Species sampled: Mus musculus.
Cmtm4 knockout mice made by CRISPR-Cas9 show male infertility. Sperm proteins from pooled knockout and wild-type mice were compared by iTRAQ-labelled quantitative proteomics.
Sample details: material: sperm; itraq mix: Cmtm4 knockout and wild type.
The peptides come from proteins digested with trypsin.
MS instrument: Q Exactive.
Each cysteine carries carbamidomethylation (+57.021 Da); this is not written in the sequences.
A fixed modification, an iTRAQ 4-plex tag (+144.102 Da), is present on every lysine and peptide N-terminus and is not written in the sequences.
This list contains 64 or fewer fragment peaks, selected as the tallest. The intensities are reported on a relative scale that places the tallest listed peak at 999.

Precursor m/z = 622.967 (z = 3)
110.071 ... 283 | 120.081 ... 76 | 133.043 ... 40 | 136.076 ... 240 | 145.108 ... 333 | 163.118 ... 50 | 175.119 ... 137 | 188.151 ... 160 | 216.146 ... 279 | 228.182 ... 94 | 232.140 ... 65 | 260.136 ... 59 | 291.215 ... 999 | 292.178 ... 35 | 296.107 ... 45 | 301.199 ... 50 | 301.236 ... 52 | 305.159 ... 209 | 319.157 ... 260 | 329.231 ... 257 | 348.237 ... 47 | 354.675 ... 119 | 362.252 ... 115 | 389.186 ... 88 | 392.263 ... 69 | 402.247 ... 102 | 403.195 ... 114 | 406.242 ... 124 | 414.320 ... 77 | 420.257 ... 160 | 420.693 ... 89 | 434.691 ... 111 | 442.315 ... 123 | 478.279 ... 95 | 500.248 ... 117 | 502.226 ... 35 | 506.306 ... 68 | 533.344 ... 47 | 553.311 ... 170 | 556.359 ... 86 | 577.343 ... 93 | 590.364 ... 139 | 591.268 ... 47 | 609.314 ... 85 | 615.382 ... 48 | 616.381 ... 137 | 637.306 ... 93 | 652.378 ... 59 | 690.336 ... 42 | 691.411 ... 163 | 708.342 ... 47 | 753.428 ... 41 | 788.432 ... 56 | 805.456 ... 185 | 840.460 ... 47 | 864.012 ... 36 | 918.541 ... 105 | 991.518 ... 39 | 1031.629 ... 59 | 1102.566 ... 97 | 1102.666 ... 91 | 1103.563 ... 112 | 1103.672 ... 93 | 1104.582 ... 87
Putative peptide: FSVMYNEQM[Oxidation]ASQK (prob. 90%); or FSVM[Oxidation]YNEQMASQK (prob. 5%)
Localization is not certain.
Modified residues: oxidation on M9
Chemical formula: C75[13C]6H127N19[15N]2O25S2
Bond coverage: 6 of 12
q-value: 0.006
Source protein: UbiE1 (Tmt1a, Q1XG79)
Position in protein: 43-55
Precursor neutral mass: 1865.879 Da
Order not shown by the fragments: S2-V3, Y5-M9, S11-Q12
Matched peaks, taking the likeliest candidate:
291.215 y1
145.108 tag ion
136.076 imm Y
402.247 y2-NH3
478.279 b3
577.343 y4
609.314 b4
120.081 imm F
506.306 y3
292.178 b1